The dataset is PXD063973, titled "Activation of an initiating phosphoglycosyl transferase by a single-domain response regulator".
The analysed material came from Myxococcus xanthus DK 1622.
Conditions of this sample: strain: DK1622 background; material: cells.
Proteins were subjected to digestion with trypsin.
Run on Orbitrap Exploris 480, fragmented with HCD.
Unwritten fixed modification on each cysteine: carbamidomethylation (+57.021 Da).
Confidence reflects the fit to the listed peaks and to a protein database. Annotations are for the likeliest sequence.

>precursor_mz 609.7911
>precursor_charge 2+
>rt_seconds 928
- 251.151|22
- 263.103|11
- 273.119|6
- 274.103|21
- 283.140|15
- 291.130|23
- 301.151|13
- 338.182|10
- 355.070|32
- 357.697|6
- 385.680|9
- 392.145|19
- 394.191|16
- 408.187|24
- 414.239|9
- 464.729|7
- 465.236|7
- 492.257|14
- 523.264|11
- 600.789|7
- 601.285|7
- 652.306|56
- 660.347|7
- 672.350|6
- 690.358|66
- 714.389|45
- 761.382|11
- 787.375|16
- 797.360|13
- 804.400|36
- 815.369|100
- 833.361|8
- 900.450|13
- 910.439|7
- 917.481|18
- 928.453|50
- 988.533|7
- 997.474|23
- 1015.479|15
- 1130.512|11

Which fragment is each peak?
{"y3 +SNA": 291.130, "b2 +LH": 251.151, "b3 +S": 338.182, "b5 +GQ": 523.264, "b6 +E": 652.306, "b7 +Y": 815.369, "b7++": 408.187, "b8 +L": 928.453, "b8++": 464.729, "b9 +S": 1015.479, "y3-H2O": 273.119, "y3-NH3": 274.103, "b7-H2O": 797.360, "b8-H2O": 910.439, "b9-H2O": 997.474, "a7": 787.375, "precursor-H2O++": 600.789}

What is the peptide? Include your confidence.
- LHSGQEYLSNA (0.99)

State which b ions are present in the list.
b2, b3, b5, b6, b7, b8 and b9.